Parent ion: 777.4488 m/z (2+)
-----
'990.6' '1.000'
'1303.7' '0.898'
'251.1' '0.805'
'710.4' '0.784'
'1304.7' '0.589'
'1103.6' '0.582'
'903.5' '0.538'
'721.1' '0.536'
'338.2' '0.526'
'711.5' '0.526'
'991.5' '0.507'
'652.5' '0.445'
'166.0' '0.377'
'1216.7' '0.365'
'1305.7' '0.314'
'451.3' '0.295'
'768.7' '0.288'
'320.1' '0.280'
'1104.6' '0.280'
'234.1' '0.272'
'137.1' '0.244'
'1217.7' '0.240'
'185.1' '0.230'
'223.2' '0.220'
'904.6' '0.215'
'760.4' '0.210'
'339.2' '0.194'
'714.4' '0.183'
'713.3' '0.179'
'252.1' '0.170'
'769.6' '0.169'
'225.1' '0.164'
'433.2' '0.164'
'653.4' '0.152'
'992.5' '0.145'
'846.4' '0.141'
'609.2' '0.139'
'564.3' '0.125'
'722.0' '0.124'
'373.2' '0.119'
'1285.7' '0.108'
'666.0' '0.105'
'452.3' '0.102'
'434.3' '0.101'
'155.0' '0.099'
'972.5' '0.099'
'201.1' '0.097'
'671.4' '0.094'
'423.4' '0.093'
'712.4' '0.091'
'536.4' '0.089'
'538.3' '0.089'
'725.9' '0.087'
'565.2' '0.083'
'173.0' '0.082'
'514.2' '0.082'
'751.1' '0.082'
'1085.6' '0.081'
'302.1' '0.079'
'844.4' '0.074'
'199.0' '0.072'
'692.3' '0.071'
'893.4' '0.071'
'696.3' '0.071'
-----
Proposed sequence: IHSLLSGK[+8.0142]PVQSGGR[+10.0083]
Posterior probability: 0.99
Modified residues: a heavy SILAC label on K8 and a heavy SILAC label on R15
Calculated mass: 1552.8804 Da
Mass error: +1.7 ppm
Source protein: mRNA export factor GLE1 (GLE1, Q53GS7)
Position in protein: 448-462
Taxon: Homo sapiens
Precursor neutral mass: 1552.883 Da
Assigned peaks:
-----
'990.6' '1.000' = y10
'1303.7' '0.898' = y13
'251.1' '0.805' = b2
'710.4' '0.784' = y7
'1304.7' '0.589' = y13 iso1
'1103.6' '0.582' = y11
'903.5' '0.538' = y9
'721.1' '0.536' = y14^2+
'338.2' '0.526' = b3
'711.5' '0.526' = none
'991.5' '0.507' = y10 iso1
'652.5' '0.445' = y13^2+
'166.0' '0.377' = none
'1216.7' '0.365' = y12
'1305.7' '0.314' = none
'451.3' '0.295' = b4
'768.7' '0.288' = parent-18^2+
'320.1' '0.280' = b3-18
'1104.6' '0.280' = y11 iso1
'234.1' '0.272' = none
'137.1' '0.244' = none
'1217.7' '0.240' = y12 iso1
'185.1' '0.230' = y1
'223.2' '0.220' = a2
'904.6' '0.215' = y9 iso1
'760.4' '0.210' = none
'339.2' '0.194' = none
'714.4' '0.183' = none
'713.3' '0.179' = none
'252.1' '0.170' = none
'769.6' '0.169' = none
'225.1' '0.164' = y2-17
'433.2' '0.164' = b4-18
'653.4' '0.152' = none
'992.5' '0.145' = none
'846.4' '0.141' = y8
'609.2' '0.139' = y12^2+
'564.3' '0.125' = b5
'722.0' '0.124' = none
'373.2' '0.119' = none
'1285.7' '0.108' = y13-18
'666.0' '0.105' = none
'452.3' '0.102' = b4 iso1
'434.3' '0.101' = none
'155.0' '0.099' = none
'972.5' '0.099' = none
'201.1' '0.097' = none
'671.4' '0.094' = none
'423.4' '0.093' = none
'712.4' '0.091' = none
'536.4' '0.089' = a5
'538.3' '0.089' = none
'725.9' '0.087' = none
'565.2' '0.083' = none
'173.0' '0.082' = none
'514.2' '0.082' = y5
'751.1' '0.082' = none
'1085.6' '0.081' = y11-18
'302.1' '0.079' = none
'844.4' '0.074' = b8
'199.0' '0.072' = none
'692.3' '0.071' = y7-18
'893.4' '0.071' = none
'696.3' '0.071' = none
-----

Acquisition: Species sampled: Homo sapiens. Spectrometer: Orbitrap Fusion. Low-resolution MS/MS; allow 0.5 m/z on fragment masses.